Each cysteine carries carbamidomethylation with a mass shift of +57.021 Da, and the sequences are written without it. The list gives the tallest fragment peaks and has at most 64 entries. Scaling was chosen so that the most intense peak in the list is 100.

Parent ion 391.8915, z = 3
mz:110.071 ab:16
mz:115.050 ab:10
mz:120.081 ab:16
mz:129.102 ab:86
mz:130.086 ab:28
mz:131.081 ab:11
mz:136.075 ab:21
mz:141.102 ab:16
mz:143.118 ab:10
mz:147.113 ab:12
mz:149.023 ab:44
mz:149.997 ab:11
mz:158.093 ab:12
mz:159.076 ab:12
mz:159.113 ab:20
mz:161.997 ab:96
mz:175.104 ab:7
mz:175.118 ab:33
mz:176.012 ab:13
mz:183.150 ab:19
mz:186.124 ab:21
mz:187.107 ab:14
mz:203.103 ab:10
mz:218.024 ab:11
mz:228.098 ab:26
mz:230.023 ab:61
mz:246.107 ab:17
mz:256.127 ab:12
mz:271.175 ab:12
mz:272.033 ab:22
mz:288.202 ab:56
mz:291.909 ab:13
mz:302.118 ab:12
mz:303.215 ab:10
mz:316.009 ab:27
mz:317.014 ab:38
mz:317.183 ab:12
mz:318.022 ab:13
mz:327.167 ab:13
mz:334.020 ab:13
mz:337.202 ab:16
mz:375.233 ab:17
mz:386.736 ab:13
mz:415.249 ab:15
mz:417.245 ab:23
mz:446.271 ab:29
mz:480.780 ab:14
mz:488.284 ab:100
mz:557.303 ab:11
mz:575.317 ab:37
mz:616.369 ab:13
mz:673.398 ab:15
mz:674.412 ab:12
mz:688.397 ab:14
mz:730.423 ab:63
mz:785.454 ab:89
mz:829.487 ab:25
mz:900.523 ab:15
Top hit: VSSAVK(+114.04)AELR, confident
Elemental formula: C49H88N16O17 | Explained intensity: 32% | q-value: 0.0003 | From protein: Serine/threonine-protein phosphatase 2A 65 kDa regulatory subunit A alpha isoform (Ppp2r1a, Q76MZ3) | Position in protein: 158-167 | Taxon: Mus musculus | Observed mass: 1172.653 Da
Ion assignments:
488.284	y4
730.423	y5
288.202	y2
175.118	y1
228.098	int SSA-H2O
829.487	y6
417.245	y3
159.113	a2
246.107	int SSA
900.523	y7
415.249	y6++
187.107	b2
327.167	b4-H2O
271.175	y2-NH3
256.127	b3-H2O
158.093	y1-NH3
Probable co-eluting peptide: TTGKPIEASIR (3+), giving b2 203.103, y3 375.233, y4 446.271, y5 575.317, y6 688.397, y7 785.454

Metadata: organism=Mus musculus. Experimental condition: material: tibialis anterior muscle (pooled); extract: diGly (K-ε-GG) ubiquitin remnant peptide enrichment. Peptides were generated by digestion with trypsin. Tandem mass spectra were obtained on Orbitrap Fusion Lumos by means of HCD fragmentation.